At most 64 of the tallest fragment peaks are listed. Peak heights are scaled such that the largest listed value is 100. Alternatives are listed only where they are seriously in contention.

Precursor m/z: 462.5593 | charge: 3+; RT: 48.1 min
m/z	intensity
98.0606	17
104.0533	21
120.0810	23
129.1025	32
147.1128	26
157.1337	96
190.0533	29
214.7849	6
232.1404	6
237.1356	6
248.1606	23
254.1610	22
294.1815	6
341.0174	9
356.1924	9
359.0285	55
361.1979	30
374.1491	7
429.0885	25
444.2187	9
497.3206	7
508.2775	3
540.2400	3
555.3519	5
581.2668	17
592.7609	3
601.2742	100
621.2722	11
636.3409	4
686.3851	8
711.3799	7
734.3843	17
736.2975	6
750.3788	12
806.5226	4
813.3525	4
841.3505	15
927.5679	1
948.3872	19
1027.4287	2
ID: AIPRPDDMEWR [99%]
Elemental formula: C60H92N18O18S
Bonds covered: 3 of 10
Protein match: Poly(A) RNA polymerase GLD2 (Tent2, Q91YI6)
Residues: 416-426
Species: Mus musculus
Residues whose order the peaks leave open: A1-I2, P3-R4, P5-E9, W10-R11
Assigned peaks: 601.2742 = y9^2 | 157.1337 = a2 | 361.1979 = y2 | 254.1610 = int(PR) | 104.0533 = immonium M | 948.3872 = y7 | 581.2668 = int(PRPDD) | 592.7609 = y9-NH3^2

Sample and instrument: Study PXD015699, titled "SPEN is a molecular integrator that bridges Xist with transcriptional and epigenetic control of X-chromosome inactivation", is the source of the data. Biological source: Mus musculus. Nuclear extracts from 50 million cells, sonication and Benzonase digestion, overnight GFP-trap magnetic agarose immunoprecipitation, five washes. Experimental condition: material: nuclear extract; extract: GFP-trap immunoprecipitate. Proteolysis was carried out with trypsin. The mass spectrometer used was Q Exactive HF-X, with HCD as the fragmentation method.